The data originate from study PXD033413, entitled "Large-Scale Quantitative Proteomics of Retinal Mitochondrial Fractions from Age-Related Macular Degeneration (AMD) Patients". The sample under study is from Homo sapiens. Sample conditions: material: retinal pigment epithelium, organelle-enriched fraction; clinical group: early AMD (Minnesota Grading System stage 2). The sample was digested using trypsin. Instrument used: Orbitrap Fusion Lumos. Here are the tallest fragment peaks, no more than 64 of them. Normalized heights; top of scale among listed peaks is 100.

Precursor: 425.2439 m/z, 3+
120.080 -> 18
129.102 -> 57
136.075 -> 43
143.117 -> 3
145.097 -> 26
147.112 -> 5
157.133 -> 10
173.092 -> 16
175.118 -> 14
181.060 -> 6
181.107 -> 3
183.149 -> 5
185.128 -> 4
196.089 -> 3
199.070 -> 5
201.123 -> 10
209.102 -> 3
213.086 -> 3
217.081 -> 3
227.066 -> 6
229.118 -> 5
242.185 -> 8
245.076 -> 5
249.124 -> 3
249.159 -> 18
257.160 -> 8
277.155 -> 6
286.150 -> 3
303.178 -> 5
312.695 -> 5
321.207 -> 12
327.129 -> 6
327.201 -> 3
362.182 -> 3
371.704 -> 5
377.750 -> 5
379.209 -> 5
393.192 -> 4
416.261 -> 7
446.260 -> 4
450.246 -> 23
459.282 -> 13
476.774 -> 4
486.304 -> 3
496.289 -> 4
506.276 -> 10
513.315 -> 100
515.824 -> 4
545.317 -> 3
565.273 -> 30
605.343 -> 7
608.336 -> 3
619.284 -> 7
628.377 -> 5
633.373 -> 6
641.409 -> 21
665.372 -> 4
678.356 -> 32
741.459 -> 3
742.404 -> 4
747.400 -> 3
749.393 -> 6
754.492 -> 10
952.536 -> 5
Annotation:
y1	175.118
y3	393.192
y4	506.276
y5	605.343
y5^2	303.178
y6	742.404
y6^2	371.704
y8	952.536
y8^2	476.774
b2	185.128
a2	157.133
Sequence: LAHPLHVISMR
Probability: 0.90
Mods: none | Chemical formula: C57H96N18O13S | Theoretical neutral mass: 1272.7125 Da | Intensity explained: 10% | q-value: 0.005 | Organism: Homo sapiens